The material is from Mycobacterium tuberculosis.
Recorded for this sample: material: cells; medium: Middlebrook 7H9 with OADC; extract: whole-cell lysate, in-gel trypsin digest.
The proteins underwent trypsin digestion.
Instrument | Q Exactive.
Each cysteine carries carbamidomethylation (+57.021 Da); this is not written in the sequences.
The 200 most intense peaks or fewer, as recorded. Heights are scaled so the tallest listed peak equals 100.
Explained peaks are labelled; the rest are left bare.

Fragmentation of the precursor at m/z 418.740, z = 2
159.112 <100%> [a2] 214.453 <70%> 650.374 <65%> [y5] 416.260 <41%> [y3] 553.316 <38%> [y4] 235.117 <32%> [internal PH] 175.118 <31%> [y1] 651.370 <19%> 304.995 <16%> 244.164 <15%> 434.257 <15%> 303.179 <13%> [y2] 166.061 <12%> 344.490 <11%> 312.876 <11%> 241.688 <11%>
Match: SVPHLQR
Match probability: 99%
Modifications: none
Chemical formula: C36H61N13O10
Monoisotopic mass: 835.4664 Da
Taxon: Mycobacterium tuberculosis
Neutral mass: 835.465 Da
Order not shown by the fragments: S1-V2